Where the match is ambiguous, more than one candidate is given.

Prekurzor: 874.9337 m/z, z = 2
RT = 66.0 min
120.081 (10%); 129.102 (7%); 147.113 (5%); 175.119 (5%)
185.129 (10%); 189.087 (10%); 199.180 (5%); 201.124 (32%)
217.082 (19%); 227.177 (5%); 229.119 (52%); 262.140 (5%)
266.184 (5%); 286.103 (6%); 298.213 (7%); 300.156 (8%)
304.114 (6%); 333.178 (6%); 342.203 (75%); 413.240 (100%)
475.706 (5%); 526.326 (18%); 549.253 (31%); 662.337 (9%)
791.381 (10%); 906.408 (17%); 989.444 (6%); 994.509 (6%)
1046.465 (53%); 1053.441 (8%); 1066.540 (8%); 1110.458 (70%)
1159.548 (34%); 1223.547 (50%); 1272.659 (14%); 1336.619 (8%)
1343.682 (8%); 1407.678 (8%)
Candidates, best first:
  DIIAILGM[+15.9949]DELSEADK, 0.99
Modified residues: oxidation on M8
Precursor mass error: -1.2 ppm
Bonds covered: 13 of 15
Observed mass: 1747.853 Da
Fragment annotation:
ion	m/z
y1 +K	147.11
y2 +D	262.14
y3 +A	333.18
y5 +SE	549.25
y6 +L	662.34
y7 +E	791.38
y8 +D	906.41
y9 +M[+15.9949]	1053.44
y10 +G	1110.46
y11 +L	1223.55
y13 +AI	1407.68
b2 +DI	229.12
b3 +I	342.20
b4 +A	413.24
b5 +I	526.33
y1-H2O	129.10
y9-CH4SO	989.44
y10-CH4SO	1046.47
y11-CH4SO	1159.55
a2	201.12
int IA	185.13
int SE-CO	189.09
int II-CO	199.18
int SE	217.08
int II	227.18
int IIA	298.21

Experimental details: Enzyme used for proteolysis: trypsin. The measurements used Q Exactive Plus as the mass spectrometer and HCD for fragmentation.